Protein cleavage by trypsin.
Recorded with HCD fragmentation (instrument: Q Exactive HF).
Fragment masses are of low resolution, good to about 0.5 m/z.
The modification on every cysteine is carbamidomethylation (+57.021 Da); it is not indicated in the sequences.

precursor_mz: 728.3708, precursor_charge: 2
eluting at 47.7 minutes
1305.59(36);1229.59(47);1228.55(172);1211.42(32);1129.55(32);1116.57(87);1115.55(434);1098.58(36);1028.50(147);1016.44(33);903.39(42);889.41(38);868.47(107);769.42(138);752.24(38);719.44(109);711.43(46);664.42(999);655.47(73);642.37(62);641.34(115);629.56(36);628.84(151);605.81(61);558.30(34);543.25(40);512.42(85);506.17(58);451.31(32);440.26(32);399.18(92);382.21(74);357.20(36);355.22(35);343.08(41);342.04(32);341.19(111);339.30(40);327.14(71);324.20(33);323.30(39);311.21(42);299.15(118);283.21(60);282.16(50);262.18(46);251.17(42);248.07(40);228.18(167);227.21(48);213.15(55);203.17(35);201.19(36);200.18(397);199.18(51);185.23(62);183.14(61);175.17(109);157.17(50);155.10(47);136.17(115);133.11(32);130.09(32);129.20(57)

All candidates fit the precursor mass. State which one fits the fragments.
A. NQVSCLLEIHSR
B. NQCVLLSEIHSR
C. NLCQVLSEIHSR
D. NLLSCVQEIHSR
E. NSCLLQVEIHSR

The answer is D. The b and y ions that match come to 6 for A, 5 for B, 7 for C, 13 for D and 6 for E.

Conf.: high
Fragment annotation: y1 175.17; y2 262.18; y3 399.18; y4 512.42; y5 641.34; y6 769.42; y7 868.47; y8 1028.50; y9 1115.55; y9²⁺ 558.30; y10 1228.55; b2 228.18; b3 341.19; y1-H2O 157.17; y3-NH3 382.21; y9-NH3 1098.58; b3-H2O 323.30; a2 200.18; parent-H2O²⁺ 719.44; y5 isotope 642.37; y9 isotope 1116.57; y10 isotope 1229.59